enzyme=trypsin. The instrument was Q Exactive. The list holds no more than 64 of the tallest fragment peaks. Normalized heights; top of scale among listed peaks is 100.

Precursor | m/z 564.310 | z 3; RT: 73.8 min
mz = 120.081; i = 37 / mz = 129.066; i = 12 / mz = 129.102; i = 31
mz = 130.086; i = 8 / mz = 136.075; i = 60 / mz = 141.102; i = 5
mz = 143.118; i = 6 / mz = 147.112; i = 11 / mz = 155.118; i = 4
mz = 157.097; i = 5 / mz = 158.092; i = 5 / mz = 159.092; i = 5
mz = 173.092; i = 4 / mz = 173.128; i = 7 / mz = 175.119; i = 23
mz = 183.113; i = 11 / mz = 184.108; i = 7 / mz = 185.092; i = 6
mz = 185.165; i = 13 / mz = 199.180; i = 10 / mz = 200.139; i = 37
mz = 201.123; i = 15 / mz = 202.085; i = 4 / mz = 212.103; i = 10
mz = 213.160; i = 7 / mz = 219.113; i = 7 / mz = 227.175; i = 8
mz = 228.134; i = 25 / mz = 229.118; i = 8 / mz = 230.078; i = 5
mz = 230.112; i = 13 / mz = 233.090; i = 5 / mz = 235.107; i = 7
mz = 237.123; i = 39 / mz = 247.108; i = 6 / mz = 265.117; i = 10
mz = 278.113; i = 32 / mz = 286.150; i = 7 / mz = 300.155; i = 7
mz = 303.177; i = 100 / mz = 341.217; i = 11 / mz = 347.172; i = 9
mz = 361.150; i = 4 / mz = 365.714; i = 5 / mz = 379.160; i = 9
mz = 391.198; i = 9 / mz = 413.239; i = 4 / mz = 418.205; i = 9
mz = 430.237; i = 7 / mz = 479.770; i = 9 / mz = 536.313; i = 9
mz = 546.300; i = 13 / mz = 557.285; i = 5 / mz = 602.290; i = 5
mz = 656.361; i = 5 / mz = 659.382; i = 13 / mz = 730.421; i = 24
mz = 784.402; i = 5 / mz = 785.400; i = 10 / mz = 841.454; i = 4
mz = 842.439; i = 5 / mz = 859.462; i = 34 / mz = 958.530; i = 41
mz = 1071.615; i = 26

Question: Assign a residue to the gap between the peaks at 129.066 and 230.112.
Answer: With a residue mass of 101.048, threonine (T) matches the gap of 101.046.

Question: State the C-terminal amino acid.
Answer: It is arginine (R).

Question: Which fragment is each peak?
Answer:
- 175.119: y1
- 303.177: y2
- 418.205: y3
- 546.300: y4
- 659.382: y5
- 730.421: y6
- 365.714: y6²⁺
- 859.462: y7
- 430.237: y7²⁺
- 958.530: y8
- 479.770: y8²⁺
- 1071.615: y9
- 536.313: y9²⁺
- 129.066: b2
- 230.112: b3
- 158.092: y1-NH3
- 286.150: y2-NH3
- 841.454: y7-H2O
- 842.439: y7-NH3
- 212.103: b3-H2O
- 602.290: b6-H2O
- 173.092: internal-AT
- 185.165: internal-IV-CO
- 199.180: internal-II-CO
- 200.139: internal-NI-CO
- 201.123: internal-VE-CO
- 213.160: internal-IV
- 227.175: internal-II
- 228.134: internal-NI
- 229.118: internal-VE
- 237.123: internal-TY-CO
- 247.108: internal-TY-H2O
- 265.117: internal-TY
- 278.113: internal-YN
- 300.155: internal-VEA
- 341.217: internal-NII
- 361.150: internal-TYN-H2O
- 379.160: internal-TYN
- 391.198: internal-YNI
- 413.239: internal-IVEA
- 136.075: imm. Y

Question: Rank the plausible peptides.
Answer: GATYNIIVEALKDQR
Chance of being right: 99%

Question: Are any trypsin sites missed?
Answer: missed=1; after K12.

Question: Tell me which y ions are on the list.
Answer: y1, y2, y3, y4, y5, y6, y7, y8 and y9.